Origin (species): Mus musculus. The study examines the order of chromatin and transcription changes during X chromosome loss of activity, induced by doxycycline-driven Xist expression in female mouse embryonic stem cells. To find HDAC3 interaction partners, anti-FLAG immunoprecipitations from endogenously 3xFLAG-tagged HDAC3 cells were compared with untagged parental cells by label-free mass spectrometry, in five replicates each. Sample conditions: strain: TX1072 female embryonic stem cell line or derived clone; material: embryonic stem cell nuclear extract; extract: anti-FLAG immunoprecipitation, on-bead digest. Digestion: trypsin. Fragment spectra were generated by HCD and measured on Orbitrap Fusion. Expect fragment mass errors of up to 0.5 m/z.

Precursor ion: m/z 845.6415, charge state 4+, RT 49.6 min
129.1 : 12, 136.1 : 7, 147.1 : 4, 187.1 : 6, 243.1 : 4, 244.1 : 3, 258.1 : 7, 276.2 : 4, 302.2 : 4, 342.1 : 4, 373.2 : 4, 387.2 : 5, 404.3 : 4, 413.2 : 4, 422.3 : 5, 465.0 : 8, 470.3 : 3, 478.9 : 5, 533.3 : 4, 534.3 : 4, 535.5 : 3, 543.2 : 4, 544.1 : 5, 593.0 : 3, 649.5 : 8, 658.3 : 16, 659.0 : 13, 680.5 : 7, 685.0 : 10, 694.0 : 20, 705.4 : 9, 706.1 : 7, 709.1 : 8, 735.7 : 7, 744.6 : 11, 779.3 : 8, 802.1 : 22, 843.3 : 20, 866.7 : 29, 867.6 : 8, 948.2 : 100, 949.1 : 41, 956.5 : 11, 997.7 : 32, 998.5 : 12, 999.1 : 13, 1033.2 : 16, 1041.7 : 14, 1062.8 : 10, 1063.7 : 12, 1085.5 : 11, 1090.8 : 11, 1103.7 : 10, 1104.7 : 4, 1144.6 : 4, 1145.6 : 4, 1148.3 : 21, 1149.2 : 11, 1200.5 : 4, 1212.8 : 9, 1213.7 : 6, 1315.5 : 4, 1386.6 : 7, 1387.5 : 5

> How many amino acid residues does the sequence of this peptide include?
29 residues long.

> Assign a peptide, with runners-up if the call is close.
AGEEDRGQLEDDAVYEDQSQKLQELEQEK
Chance of being right: 0.99

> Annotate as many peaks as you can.
* 147.1 = y1+
* 276.2 = y2+
* 404.3 = y3+
* 533.3 = y4+
* 1144.6 = y9+
* 680.5 = y11++
* 744.6 = y12++
* 802.1 = y13++
* 866.7 = y14++
* 948.2 = y15++
* 997.7 = y16++
* 1033.2 = y17++
* 1090.8 = y18++
* 1148.3 = y19++
* 1212.8 = y20++
* 1041.7 = y26+++
* 1103.7 = y28+++
* 129.1 = b2+
* 658.3 = b6+
* 843.3 = b8+
* 422.3 = b8++
* 956.5 = b9+
* 478.9 = b9++
* 1085.5 = b10+
* 543.2 = b10++
* 1200.5 = b11+
* 1315.5 = b12+
* 1386.6 = b13+
* 694.0 = b13++
* 649.5 = b12-H2O++
* 136.1 = imm Y
* 1387.5 = b13+ isotope

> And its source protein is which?
LIM domain only 7 (Lmo7, A0AAQ4VMW3), residues 1325 to 1353.

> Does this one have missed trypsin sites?
Yes, 2; the enzyme did not cut after R6 and K21.